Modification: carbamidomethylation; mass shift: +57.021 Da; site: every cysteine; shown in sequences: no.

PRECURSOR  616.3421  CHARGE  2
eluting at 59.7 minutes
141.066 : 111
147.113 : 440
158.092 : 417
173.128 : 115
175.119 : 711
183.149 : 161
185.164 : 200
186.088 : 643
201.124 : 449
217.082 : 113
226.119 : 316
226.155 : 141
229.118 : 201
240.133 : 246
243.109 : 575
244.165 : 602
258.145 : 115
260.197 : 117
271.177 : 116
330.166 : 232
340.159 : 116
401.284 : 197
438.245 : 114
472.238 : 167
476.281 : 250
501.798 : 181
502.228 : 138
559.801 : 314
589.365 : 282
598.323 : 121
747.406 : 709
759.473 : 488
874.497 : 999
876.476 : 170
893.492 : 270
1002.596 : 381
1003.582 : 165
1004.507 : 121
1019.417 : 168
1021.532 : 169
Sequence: IPQNDLLGHPK (doubtful, 35%); else LPQNDLLGHPK (doubtful, 30%); else LPQNDILGHPK (doubtful, 30%)
The sequence fits with Ile and with Leu.
Measured neutral mass: 1230.670 Da
Ions assigned, taking the likeliest candidate:
- 147.113: y1
- 183.149: a2
- 226.155: y2-H2O
- 244.165: y2
- 438.245: y4
- 559.801: y10(2+)
- 1004.507: y9-NH3
- 1021.532: y9

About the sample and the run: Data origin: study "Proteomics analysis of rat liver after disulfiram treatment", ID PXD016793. The biological source of the sample is Rattus norvegicus. Recorded for this sample: strain: Sprague-Dawley; material: liver; treatment: disulfiram; dose: 100 mg/kg body weight; medium: standard diet; time: 12 weeks. Digestion: trypsin. Setup: Q Exactive, HCD.